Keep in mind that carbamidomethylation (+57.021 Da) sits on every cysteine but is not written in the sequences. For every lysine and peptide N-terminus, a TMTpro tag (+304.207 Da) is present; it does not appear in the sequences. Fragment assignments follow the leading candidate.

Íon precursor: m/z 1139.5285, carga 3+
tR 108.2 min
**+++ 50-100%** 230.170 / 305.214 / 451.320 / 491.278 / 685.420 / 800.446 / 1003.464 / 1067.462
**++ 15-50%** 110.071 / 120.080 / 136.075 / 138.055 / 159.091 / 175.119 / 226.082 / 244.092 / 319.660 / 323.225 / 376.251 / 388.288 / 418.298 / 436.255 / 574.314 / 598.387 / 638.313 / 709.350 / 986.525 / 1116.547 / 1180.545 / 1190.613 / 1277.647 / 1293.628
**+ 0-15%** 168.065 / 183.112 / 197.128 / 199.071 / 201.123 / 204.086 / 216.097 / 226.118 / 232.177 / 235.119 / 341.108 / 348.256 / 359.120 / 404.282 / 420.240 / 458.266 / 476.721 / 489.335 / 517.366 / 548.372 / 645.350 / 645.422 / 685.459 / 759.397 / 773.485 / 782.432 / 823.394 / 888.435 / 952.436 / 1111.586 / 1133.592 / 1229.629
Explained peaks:
m/z 451.320: y1 +K
m/z 598.387: y2 +F
m/z 685.420: y3 +S
m/z 800.446: y4 +D
m/z 986.525: y5 +W
m/z 1133.592: y6 +F
m/z 1190.613: y7 +G
m/z 1277.647: y8 +S
m/z 376.251: b1 +A
m/z 491.278: b2 +D
m/z 638.313: b3 +M(+15.99)
m/z 709.350: b4 +A
m/z 823.394: b5 +N
m/z 952.436: b6 +E
m/z 1067.462: b7 +D
m/z 1180.545: b8 +L
m/z 1293.628: b9 +L
m/z 782.432: y4-H2O
m/z 574.314: b3-CH4SO
m/z 645.350: b4-CH4SO
m/z 759.397: b5-CH4SO
m/z 888.435: b6-CH4SO
m/z 1003.464: b7-CH4SO
m/z 1116.547: b8-CH4SO
m/z 1229.629: b9-CH4SO
m/z 348.256: a1
m/z 183.112: int. LS-H2O
m/z 201.123: int. LS
m/z 216.097: int. TN
m/z 226.082: int. NE-H2O
m/z 244.092: int. NE
m/z 341.108: int. NED-H2O
m/z 359.120: int. NED
m/z 120.080: imm. F
m/z 159.091: imm. W
m/z 305.214: tag ion
Candidate peptides:
1. ADM(+15.99)ANEDLLSDGTNENESGFWDSFK (high)
Formula: C134[13C]14H220N32[15N]4O54S | Theoretical neutral mass: 3415.5647 Da | Precursor mass error: -0.3 ppm | Intensity explained: 71% | Protein: UDP-glucose:glycoprotein glucosyltransferase 1 (Uggt1, Q6P5E4) | Protein positions: 1213-1237 | Taxon: Mus musculus | Observed mass: 3415.564 Da

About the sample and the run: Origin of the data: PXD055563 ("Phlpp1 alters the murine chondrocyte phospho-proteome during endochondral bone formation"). The material is from Mus musculus. Experimental condition: material: chondrocytes; extract: total protein (unenriched); fraction: 05. Cleaved with trypsin. MS instrument: Orbitrap Fusion Lumos.